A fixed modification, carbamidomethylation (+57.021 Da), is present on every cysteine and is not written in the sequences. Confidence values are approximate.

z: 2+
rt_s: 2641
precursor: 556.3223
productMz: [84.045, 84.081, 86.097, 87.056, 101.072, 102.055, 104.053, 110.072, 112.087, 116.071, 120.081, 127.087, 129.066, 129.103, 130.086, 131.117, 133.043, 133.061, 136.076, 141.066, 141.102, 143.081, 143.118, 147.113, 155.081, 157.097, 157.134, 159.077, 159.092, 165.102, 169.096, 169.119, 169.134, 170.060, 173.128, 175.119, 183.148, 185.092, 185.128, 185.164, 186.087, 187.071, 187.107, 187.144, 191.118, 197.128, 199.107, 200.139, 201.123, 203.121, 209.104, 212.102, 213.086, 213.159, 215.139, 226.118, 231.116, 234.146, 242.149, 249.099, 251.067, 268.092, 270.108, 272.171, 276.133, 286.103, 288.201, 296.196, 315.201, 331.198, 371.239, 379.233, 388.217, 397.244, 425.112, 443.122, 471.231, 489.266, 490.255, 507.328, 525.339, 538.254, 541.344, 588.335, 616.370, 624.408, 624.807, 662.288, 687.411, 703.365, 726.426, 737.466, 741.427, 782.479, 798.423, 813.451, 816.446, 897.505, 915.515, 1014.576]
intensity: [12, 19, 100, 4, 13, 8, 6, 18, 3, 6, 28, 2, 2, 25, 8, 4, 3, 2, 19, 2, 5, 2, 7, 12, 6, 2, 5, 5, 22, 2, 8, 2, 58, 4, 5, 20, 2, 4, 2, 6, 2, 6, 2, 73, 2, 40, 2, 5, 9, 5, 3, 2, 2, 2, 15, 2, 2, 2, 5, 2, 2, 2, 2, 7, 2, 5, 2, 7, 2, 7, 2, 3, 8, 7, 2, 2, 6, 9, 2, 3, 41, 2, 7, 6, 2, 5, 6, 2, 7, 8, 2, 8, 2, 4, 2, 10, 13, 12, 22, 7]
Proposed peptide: PVVLDVTGPSK
Estimated confidence: 90%
Also possible: TLDGTVPPLAK [5%]
The fragments do not clearly separate these candidates.
Explained intensity: 41%
Cleavages seen: 10 of 10
Precursor neutral mass: 1110.630 Da
Order not fixed by the main ion series: none
Identified fragments (best match): 84.08 [immonium K-NH3]; 86.10 [immonium L/I]; 129.10 [y1-H2O]; 130.09 [y1-NH3]; 147.11 [y1]; 169.13 [a2]; 197.13 [b2]; 234.15 [y2]; 296.20 [b3]; 331.20 [y3]; 388.22 [y4]; 489.27 [y5]; 588.34 [y6]; 703.37 [y7]; 816.45 [y8]; 897.51 [y9-H2O]; 915.52 [y9]; 1014.58 [y10]

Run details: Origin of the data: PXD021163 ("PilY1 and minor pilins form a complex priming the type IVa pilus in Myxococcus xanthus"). Sample: Myxococcus xanthus DK 1622. The sample: strain: DK1622 derivative. Protein cleavage by trypsin. The measurements were made on Q Exactive.